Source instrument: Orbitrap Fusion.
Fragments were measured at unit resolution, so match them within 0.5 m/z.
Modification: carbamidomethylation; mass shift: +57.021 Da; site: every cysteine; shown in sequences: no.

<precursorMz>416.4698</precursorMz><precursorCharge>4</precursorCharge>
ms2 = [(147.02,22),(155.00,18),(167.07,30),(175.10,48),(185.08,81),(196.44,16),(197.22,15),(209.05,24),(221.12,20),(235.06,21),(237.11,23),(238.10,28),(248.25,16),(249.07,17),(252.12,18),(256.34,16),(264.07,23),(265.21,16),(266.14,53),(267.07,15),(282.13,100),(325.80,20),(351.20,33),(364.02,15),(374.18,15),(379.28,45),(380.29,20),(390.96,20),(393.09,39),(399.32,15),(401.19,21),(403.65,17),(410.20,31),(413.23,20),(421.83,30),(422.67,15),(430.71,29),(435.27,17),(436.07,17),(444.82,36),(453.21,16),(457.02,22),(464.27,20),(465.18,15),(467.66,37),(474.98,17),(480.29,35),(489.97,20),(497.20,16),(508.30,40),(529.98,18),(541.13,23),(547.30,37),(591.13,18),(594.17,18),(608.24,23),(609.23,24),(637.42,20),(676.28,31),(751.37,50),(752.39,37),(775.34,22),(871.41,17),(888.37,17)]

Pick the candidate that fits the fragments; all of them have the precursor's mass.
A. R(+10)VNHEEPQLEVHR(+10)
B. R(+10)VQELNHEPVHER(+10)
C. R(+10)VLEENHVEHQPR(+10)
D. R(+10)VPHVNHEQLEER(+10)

C (R(+10)VLEENHVEHQPR(+10)).

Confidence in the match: almost certain
Marked peaks: {"185.08": "y1 +R(+10)", "282.13": "y2 +P", "410.20": "y3 +Q", "547.30": "y4 +H", "676.28": "y5 +E", "775.34": "y6 +V", "457.02": "y7++ +H", "266.14": "b2 +R(+10)V", "379.28": "b3 +L", "508.30": "b4 +E", "637.42": "b5 +E", "751.37": "b6 +N", "888.37": "b7 +H", "444.82": "b7++", "167.07": "y1-H2O", "238.10": "a2", "351.20": "a3"}